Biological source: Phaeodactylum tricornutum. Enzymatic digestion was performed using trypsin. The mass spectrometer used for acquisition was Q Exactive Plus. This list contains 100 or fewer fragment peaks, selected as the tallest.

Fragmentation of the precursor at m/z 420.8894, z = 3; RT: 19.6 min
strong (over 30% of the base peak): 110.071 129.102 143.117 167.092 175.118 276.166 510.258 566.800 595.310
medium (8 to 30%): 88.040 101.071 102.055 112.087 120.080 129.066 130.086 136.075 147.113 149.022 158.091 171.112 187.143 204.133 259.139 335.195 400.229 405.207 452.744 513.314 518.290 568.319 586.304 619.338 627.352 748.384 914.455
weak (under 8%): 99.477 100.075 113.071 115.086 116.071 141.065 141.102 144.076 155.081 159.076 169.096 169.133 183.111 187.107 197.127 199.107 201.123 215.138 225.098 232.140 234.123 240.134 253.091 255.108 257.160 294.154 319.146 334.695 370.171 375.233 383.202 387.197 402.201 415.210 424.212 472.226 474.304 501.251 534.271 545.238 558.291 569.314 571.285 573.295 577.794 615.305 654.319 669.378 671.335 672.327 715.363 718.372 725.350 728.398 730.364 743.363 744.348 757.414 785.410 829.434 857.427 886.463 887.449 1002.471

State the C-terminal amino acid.
Arginine (R).

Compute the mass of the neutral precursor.
That works out to 1259.646 Da: (m/z − 1.00728) × 3.

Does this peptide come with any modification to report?
No reportable modification.

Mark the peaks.
175.118 is y1 +R, 276.166 is y2 +T, 405.207 is y3 +E, 518.290 is y4 +I, 619.338 is y5 +T, 748.384 is y6 +E, 452.744 is y7++ +R, 510.258 is y8++ +D, 566.800 is y9++ +L, 595.310 is y10++ +G, 129.066 is b2 +AG, 743.363 is b7, 158.091 is y1-NH3, 259.139 is y2-NH3, 387.197 is y3-H2O, 730.364 is y6-H2O, 886.463 is y7-H2O, 887.449 is y7-NH3, 501.251 is y8-H2O++, 558.291 is y9-NH3++, 586.304 is y10-H2O++, 725.350 is b7-H2O, 101.071 is a2, 415.210 is prec-NH3+++, 143.117 is internal-GL-CO, 171.112 is internal-GL, 187.143 is internal-TI-CO, 197.127 is internal-TI-H2O, 215.138 is internal-TI, 88.040 is imm(D), 102.055 is imm(E), 112.087 is imm(R-NH3)

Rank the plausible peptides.
AGLDRETIETR
Conf.: 99%
Could also be: none